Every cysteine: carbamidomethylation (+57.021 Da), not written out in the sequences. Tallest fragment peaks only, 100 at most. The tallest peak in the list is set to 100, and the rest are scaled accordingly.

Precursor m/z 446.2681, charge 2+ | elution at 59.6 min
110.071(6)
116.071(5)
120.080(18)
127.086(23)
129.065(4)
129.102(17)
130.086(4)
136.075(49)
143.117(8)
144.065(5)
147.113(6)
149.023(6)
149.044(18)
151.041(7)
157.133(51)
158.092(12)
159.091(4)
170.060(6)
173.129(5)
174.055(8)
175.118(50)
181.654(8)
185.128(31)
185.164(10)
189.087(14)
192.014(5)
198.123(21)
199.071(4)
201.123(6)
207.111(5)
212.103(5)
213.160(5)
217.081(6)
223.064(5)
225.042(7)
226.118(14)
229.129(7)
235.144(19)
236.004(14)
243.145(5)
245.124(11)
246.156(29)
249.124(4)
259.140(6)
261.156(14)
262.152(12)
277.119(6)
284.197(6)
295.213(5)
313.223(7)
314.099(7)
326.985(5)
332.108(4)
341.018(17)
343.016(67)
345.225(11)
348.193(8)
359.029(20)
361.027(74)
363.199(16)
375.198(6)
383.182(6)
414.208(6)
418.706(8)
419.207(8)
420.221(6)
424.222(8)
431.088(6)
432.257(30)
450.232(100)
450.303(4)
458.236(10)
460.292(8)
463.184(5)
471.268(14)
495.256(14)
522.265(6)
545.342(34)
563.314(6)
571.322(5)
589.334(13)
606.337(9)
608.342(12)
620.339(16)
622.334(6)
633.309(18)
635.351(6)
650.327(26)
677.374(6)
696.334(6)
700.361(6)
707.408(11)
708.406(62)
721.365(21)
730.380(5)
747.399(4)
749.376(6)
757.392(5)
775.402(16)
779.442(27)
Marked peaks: 147.11 is y1 +K; 261.16 is y2 +N; 424.22 is y3 +Y; 495.26 is y4 +A; 608.34 is y5 +L; 707.41 is y6 +V; 185.13 is b2 +AL; 284.20 is b3 +V; 129.10 is y1-18; 130.09 is y1-17; 243.15 is y2-18; 450.30 is b5-18; 157.13 is a2; 136.08 is imm(Y)
Suggested sequence: ALVLAYNK
Certainty: secure
Close rivals: none
PTMs: none
Elemental formula: C42H70N10O11
Theoretical neutral mass: 890.5226 Da
Error: -1.0 ppm
Intensity explained: 17%
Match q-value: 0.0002
Species: Mycobacterium tuberculosis
Order taken from the database: A1-L2
Looks chimeric with: LAYVGITR, charge 2, m/z 446.77; its peaks: 175.12 is y1; 348.19 is b3; 545.34 is y5; 708.41 is y6; 779.44 is y7

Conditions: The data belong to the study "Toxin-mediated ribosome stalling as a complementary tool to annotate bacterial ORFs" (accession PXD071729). Sample organism: Mycobacterium tuberculosis H37Rv. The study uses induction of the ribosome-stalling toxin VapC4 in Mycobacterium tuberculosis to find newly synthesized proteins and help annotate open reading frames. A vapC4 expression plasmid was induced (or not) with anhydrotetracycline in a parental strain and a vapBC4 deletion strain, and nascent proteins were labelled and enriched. The digesting enzyme was trypsin. Instrument = Orbitrap Eclipse.